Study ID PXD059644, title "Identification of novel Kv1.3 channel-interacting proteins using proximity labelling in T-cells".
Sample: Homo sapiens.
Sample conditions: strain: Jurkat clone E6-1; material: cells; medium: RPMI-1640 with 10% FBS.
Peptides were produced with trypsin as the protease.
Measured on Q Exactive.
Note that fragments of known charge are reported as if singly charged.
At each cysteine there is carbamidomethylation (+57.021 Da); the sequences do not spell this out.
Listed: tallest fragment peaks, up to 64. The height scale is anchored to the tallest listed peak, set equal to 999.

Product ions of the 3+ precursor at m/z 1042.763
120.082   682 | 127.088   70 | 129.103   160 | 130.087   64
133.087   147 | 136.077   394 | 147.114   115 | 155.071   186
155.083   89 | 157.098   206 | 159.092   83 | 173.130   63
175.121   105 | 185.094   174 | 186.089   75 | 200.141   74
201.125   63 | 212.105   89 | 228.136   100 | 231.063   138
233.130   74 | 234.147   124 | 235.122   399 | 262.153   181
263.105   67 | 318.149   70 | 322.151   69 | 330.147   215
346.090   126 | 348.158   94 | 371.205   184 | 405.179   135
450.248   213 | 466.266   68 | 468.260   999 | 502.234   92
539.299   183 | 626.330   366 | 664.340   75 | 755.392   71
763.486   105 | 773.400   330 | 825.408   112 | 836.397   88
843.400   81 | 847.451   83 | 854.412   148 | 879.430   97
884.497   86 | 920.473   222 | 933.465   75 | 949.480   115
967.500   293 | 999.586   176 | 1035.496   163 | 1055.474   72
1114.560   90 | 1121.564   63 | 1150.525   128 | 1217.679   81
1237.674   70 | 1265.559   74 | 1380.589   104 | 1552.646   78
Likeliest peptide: SPYGPPPTGLFDDDDGDDDDDFFSAPHSK
Assignment confidence: 99%
Modified residues: none; Formula: C137H184N32O53; Intensity explained: 75%; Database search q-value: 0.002; Residues the ladder does not order: S1-P2, P6-G9, G16-D17
What each peak is: 120.082 immonium F, 127.088 internal GP-CO, 129.103 y1-H2O, 130.087 y1-NH3, 136.077 immonium Y, 147.114 y1, 155.083 internal GP, 157.098 a2, 185.094 b2, 231.063 internal DD, 234.147 y2, 235.122 internal PH, 263.105 internal FD, 318.149 internal PYG, 322.151 internal PHS, 330.147 b3-H2O, 346.090 internal DDD, 348.158 b3, 371.205 y3, 405.179 b4, 450.248 y4-H2O, 466.266 internal PPTGL, 468.260 y4, 502.234 b5, 539.299 y5, 626.330 y6, 755.392 y7-H2O, 773.400 y7, 836.397 b9-H2O, 854.412 b9, 920.473 y8, 949.480 b10-H2O, 967.500 b10, 1035.496 y9, 1114.560 b11, 1150.525 y10, 1265.559 y11, 1380.589 y12, 1552.646 y14